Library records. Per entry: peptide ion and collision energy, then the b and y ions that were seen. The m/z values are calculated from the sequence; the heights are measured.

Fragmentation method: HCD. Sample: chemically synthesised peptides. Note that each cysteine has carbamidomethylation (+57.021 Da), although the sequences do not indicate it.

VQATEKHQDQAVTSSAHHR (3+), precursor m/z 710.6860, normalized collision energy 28
175.119	11	y1
228.134	44	b2
299.171	15	b3
312.178	7	y2
398.196	11	y7^2+
449.237	7	y3
519.254	11	b9^2+
520.274	7	y4
547.279	7	y10^2+
583.283	15	b10^2+
604.792	4	y11^2+
607.306	11	y5
618.802	30	b11^2+
668.336	33	b12^2+
694.338	22	y6
718.860	11	b13^2+
737.351	22	y13^2+
762.376	4	b14^2+
795.386	59	y7
801.398	11	y14^2+
865.919	11	y15^2+
894.454	22	y8
909.940	11	b17^2+
916.443	33	y16^2+
951.962	100	y17^2+
965.491	15	y9
978.470	11	b18^2+
1037.501	7	b9
1093.550	7	y10

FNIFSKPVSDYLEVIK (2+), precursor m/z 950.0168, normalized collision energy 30
147.113	15	y1
260.197	22	y2
262.119	93	b2
359.265	8	y3
375.203	56	b3
488.308	8	y4
522.271	12	b4
601.392	5	y5
609.303	10	b5
645.869	5	y11^2+
649.824	5	b11^2+
706.366	5	b12^2+
737.398	5	b6
762.919	12	y13^2+
764.455	10	y6
770.888	8	b13^2+
819.461	8	y14^2+
820.422	3	b14^2+
876.483	2	y15^2+
966.514	7	y8
1065.583	3	y9
1135.578	5	b10
1162.635	100	y10
1290.730	10	y11
1298.642	5	b11
1377.762	17	y12
1524.831	8	y13
1540.768	7	b13

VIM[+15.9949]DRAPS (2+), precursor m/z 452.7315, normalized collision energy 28
203.103	11	y2
213.160	17	b2
346.655	3	y6^2+
351.684	2	b6^2+
360.195	2	b3
403.197	25	y7^2+
430.241	3	y4
545.268	17	y5
631.323	3	b5
692.303	100	y6
702.360	11	b6
805.387	14	y7

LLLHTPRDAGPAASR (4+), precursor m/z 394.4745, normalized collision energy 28
175.119	7	y1
227.175	8	b2
251.143	7	y5^2+
262.151	12	y2
315.172	3	y7^2+
333.188	39	y3
404.225	31	y4
412.546	9	y12^3+
450.241	4	y13^3+
473.777	2	b8^2+
477.318	2	b4
487.936	3	y14^3+
499.262	9	y10^2+
501.278	2	y5
509.296	4	b9^2+
537.806	100	b10^2+
549.786	12	y11^2+
578.366	2	b5
586.333	1	b11^2+
618.316	6	y12^2+
621.851	4	b12^2+

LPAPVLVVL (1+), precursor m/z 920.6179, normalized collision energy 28
211.144	25	b2
282.181	22	b3
379.234	8	b4
443.323	4	y4
478.302	100	b5
591.386	64	b6
639.444	38	y6
690.455	100	b7
710.481	10	y7
789.523	84	b8
807.534	11	y8

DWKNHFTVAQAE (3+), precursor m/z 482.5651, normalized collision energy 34
148.060	100	y1
219.098	30	y2
302.114	14	b2
414.693	4	b6^2+
465.217	13	b7^2+
514.751	12	b8^2+
550.270	15	b9^2+
614.299	4	b10^2+
681.310	3	b5
828.379	2	b6
929.426	2	b7
1028.495	2	b8
1099.532	3	b9